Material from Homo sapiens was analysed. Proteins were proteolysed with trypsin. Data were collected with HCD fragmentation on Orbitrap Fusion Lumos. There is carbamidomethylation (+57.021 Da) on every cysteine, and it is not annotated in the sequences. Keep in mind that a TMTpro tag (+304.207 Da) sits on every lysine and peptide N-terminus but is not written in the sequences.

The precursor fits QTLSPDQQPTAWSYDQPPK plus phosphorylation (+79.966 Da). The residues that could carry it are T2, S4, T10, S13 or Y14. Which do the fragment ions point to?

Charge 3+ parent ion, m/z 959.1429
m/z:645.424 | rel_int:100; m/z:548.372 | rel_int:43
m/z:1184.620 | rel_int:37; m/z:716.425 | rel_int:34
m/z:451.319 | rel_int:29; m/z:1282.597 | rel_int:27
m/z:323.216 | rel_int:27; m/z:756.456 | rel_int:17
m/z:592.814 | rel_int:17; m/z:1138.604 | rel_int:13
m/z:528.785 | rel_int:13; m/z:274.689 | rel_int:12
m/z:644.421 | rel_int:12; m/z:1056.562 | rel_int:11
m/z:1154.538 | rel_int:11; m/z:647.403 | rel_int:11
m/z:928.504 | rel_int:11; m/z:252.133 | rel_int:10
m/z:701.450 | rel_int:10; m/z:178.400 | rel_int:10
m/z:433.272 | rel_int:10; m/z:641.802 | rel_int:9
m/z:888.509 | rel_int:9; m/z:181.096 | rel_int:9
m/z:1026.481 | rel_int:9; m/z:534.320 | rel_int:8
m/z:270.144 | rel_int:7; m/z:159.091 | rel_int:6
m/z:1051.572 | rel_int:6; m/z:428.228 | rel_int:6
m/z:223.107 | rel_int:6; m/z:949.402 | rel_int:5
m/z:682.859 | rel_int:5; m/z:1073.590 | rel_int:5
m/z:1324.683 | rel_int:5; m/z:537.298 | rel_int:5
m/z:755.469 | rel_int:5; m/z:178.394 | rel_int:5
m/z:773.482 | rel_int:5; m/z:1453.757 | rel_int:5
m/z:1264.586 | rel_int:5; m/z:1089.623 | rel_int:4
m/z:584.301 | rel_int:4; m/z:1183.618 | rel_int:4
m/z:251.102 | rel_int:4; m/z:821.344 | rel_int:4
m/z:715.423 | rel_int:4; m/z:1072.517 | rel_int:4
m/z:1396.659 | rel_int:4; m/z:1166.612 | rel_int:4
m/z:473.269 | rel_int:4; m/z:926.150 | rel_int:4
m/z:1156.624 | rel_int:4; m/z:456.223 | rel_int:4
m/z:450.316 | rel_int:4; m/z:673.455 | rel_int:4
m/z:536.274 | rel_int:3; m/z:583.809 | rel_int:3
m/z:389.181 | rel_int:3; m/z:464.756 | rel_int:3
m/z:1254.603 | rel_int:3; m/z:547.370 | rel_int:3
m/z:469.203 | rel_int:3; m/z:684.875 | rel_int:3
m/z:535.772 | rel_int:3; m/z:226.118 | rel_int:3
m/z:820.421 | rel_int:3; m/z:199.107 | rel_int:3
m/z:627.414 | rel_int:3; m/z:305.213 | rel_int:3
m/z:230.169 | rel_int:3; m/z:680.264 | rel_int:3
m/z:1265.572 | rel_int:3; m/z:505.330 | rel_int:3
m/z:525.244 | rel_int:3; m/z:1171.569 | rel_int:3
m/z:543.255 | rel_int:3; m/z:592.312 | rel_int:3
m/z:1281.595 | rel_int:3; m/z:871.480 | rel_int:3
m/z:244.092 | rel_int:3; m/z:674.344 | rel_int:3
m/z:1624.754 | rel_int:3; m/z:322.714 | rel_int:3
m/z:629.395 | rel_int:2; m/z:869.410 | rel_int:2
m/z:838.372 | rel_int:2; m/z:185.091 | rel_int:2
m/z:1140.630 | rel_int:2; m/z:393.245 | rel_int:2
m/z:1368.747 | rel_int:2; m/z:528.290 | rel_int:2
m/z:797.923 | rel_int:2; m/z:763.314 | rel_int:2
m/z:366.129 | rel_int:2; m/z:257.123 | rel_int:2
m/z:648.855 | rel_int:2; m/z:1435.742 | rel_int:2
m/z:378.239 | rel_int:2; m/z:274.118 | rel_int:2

Localized to S4: QTLS(+79.97)PDQQPTAWSYDQPPK. ion(s): b2 at 534.320 and b3 at 647.403 | fits: S4 | does not fit: T2. Looking at b6 at 1026.481, b7 at 1154.538 and b8 at 1282.597, the match is with S4, not with T10. A fit to y7 at 1138.604, b7 at 1154.538 and b8 at 1282.597 is obtained with S4 and not with S13.

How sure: very strong, 99%
What each peak is: 451.319 [y1], 548.372 [y2], 274.689 [y2++], 645.424 [y3], 323.216 [y3++], 773.482 [y4], 888.509 [y5], 1051.572 [y6], 1138.604 [y7], 1324.683 [y8], 433.272 [b1], 534.320 [b2], 647.403 [b3], 1026.481 [b6], 1154.538 [b7], 1282.597 [b8], 627.414 [y3-H2O], 755.469 [y4-H2O], 756.456 [y4-NH3], 871.480 [y5-NH3], 629.395 [b3-H2O], 716.425 [b4-H3PO4], 928.504 [b6-H3PO4], 1056.562 [b7-H3PO4], 1184.620 [b8-H3PO4], 1264.586 [b8-H2O], 1265.572 [b8-NH3], 1453.757 [b11-H3PO4], 1254.603 [a8], 181.096 [int PT-H2O], 199.107 [int PT], 223.107 [int SY-CO], 226.118 [int QP], 244.092 [int DQ], 251.102 [int SY], 252.133 [int PTA-H2O], 257.123 [int QQ], 270.144 [int PTA], 274.118 [int WS], 366.129 [int SYD], 456.223 [int PTAW], 469.203 [int PDQQ], 543.255 [int PTAWS], 159.091 [Imm-W], 305.213 [whole tag]